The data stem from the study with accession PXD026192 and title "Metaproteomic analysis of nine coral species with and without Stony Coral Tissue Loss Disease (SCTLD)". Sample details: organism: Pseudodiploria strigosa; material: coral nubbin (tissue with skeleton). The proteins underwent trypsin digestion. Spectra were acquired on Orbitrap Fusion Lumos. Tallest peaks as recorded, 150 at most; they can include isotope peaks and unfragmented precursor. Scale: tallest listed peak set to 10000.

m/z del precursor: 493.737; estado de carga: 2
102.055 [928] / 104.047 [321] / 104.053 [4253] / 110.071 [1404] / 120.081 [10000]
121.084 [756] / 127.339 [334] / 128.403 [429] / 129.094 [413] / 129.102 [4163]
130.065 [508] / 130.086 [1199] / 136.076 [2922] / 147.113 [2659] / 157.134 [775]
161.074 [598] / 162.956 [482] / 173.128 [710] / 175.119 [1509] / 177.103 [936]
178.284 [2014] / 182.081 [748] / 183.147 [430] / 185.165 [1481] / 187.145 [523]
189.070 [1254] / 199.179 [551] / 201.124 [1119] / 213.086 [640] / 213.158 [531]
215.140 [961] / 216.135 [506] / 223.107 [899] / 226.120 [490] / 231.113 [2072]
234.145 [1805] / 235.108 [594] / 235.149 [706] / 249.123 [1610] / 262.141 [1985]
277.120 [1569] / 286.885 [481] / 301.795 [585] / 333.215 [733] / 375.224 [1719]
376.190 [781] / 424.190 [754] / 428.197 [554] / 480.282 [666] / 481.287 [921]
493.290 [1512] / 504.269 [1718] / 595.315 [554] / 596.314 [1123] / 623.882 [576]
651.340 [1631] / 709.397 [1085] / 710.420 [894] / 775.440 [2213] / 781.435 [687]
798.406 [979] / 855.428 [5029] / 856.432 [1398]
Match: MGFFELDK
Est. probability: 99%
Runners-up: none
Formula: C46H67N9O13S; Explained intensity: 52%; Observed mass: 985.459 Da; Order taken from the database: none
Matched peaks:
* 120.081 = imm. F
* 855.428 = y7
* 104.053 = imm. M
* 129.102 = y1-H2O
* 147.113 = y1
* 262.141 = y2
* 375.224 = y3
* 504.269 = y4
* 651.340 = y5
* 249.123 = int FE-CO
* 277.120 = int FE
* 856.432 = y7 M+1
* 189.070 = b2
* 130.086 = y1-NH3
* 798.406 = y6
* 102.055 = imm. E
* 121.084 = imm. F M+1
* 424.190 = int FFE
* 161.074 = a2